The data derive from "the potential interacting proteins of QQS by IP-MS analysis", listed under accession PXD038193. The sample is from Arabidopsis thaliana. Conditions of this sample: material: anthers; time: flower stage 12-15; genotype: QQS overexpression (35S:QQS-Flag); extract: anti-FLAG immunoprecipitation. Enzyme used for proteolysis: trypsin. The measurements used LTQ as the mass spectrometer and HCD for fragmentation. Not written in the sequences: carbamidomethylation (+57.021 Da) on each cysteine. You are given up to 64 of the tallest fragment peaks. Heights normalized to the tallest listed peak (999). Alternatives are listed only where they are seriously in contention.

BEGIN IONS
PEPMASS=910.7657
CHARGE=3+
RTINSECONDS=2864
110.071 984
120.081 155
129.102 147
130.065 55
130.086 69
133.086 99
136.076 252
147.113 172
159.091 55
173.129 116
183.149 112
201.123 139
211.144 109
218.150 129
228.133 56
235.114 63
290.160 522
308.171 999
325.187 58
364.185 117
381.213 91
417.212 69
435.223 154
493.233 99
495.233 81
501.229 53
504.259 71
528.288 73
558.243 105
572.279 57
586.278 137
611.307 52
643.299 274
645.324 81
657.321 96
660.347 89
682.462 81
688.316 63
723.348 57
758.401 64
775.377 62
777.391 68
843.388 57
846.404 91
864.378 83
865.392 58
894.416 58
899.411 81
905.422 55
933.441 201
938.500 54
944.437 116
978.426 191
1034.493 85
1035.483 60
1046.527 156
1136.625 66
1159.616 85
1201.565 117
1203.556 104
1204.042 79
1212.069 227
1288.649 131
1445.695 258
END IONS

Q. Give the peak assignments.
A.
  147.11 y1
  218.15 y2
  381.21 y3
  528.29 y4
  657.32 y5
  843.39 y7
  944.44 y8
  1201.57 y11
  1445.70 y13
  723.35 y13^2+
  1212.07 y22^2+
  308.17 b3
  1034.49 b10
  586.28 b11^2+
  643.30 b12^2+
  129.10 y1-H2O
  130.09 y1-NH3
  201.12 y2-NH3
  364.19 y3-NH3
  1203.56 y22-NH3^2+
  290.16 b3-H2O
  183.15 int PI-CO
  211.14 int PI
  110.07 H immonium
  120.08 F immonium
  136.08 Y immonium

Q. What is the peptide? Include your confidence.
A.
  GLHPISDANEHNPFGSLTADEFYAK | confident, 99%

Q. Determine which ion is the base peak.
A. Ion b3 is the peak at m/z 308.171: the first 3 residues (GLH), charge 1+.

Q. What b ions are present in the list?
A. b3, b10, b11 and b12.